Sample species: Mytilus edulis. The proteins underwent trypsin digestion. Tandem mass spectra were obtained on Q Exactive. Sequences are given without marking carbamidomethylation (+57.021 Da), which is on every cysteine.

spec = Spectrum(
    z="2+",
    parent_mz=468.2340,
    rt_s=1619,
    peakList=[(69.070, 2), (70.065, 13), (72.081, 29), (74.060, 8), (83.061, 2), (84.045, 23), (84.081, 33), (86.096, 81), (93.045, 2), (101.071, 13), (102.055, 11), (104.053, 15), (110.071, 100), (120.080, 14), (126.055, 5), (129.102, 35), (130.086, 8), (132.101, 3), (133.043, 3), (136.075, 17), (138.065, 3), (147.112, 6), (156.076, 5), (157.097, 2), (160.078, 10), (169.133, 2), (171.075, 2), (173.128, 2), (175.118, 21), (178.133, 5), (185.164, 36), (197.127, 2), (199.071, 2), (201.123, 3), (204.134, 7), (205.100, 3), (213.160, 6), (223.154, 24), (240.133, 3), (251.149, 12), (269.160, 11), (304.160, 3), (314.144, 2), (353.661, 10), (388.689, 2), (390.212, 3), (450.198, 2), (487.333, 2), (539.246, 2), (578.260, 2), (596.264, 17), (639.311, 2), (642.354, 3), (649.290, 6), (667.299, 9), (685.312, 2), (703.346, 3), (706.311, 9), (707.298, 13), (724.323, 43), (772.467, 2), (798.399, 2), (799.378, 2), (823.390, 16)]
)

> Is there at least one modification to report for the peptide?
No reportable modification.

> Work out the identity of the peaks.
[(132.101, "y1"), (269.160, "y2"), (685.312, "y6"), (798.399, "y7"), (251.149, "b2"), (596.264, "b5"), (667.299, "b6"), (578.260, "b5-H2O"), (649.290, "b6-H2O"), (223.154, "a2"), (639.311, "a6"), (84.045, "Imm-E-H2O"), (86.096, "Imm-L/I"), (102.055, "Imm-E"), (110.071, "Imm-H")]

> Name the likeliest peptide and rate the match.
{"HIEESAHL": "95%"}

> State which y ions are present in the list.
y1, y2, y6 and y7.

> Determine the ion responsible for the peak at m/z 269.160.
Identity of m/z 269.160: y2 - the last 2 residues (HL), charge 1+.

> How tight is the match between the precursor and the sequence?
The error is +2.8 ppm relative to the theoretical m/z of 468.2327.